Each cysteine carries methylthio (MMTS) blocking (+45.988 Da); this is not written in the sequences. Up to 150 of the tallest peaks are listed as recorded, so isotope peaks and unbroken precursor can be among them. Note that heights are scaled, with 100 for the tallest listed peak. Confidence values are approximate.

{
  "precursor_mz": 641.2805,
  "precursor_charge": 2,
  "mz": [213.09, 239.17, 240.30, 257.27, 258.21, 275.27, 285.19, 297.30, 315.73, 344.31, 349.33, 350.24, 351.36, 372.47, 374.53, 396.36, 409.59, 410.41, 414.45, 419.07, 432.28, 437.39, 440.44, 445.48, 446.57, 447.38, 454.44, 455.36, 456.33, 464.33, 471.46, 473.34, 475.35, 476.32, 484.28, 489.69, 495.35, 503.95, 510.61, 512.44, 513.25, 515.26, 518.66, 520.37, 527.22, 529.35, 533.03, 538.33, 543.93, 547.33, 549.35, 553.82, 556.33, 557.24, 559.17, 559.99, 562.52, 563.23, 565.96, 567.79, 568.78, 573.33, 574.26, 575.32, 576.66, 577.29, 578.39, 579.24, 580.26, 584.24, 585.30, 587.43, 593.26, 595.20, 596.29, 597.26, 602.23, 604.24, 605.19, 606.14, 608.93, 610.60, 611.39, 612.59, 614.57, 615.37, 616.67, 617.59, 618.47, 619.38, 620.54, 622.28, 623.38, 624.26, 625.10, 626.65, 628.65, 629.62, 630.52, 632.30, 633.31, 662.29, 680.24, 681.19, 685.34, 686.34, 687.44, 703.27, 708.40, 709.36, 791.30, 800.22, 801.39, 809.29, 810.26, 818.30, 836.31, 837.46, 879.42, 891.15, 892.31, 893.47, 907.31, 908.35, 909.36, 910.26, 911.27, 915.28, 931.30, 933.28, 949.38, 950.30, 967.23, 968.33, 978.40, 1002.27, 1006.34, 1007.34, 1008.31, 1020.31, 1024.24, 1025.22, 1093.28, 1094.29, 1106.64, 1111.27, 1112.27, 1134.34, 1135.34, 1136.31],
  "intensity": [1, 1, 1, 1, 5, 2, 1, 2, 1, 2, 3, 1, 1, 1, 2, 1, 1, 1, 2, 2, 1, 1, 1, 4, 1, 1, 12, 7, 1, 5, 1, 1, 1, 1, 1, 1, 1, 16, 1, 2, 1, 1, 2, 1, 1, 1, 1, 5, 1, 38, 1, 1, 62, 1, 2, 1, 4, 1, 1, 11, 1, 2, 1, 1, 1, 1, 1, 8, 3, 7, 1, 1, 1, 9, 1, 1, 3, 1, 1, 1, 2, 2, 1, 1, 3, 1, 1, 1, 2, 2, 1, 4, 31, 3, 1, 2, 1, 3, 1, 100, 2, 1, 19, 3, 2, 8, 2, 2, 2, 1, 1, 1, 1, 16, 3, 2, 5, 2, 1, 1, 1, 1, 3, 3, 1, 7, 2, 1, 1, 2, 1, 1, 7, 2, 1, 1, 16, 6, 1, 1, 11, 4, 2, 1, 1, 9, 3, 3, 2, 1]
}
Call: GISGGTETDDSSR, probability 99%
Mods: none | Elemental formula: C48H80N16O25 | Monoisotopic mass: 1280.5481 Da | Precursor mass error: -1.3 ppm | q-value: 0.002 | Observed mass: 1280.546 Da | Termini: one end was not made by the enzyme
Fragment ions: {"258.21": "b3+", "349.33": "y3+", "350.24": "y3+ isotope", "464.33": "y4+", "503.95": "y10-H2O++", "547.33": "y11-H2O++", "556.33": "y11++", "579.24": "y5+", "580.26": "y5+ isotope", "584.24": "b7-H2O+", "585.30": "b7-H2O+ isotope", "602.23": "b7+", "632.30": "precursor-H2O++", "680.24": "y6+", "681.19": "y6+ isotope", "685.34": "b8-H2O+", "809.29": "y7+", "810.26": "y7+ isotope", "818.30": "b9+", "910.26": "y8+", "911.27": "y8+ isotope", "967.23": "y9+", "968.33": "y9+ isotope", "1006.34": "y10-H2O+", "1024.24": "y10+", "1025.22": "y10+ isotope", "1093.28": "y11-H2O+", "1094.29": "y11-H2O+ isotope", "1111.27": "y11+", "1112.27": "y11+ isotope"}

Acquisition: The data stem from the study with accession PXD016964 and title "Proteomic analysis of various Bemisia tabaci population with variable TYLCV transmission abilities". Source organism: Bemisia tabaci. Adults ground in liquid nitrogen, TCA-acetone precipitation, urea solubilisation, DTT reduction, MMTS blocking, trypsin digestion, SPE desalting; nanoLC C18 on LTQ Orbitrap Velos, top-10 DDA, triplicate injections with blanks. Sample conditions: material: whole adult insects; medium: cotton seedlings. Protease: trypsin. Note that the instrument was LTQ Orbitrap Velos. Fragment masses are of low resolution, good to about 0.5 m/z.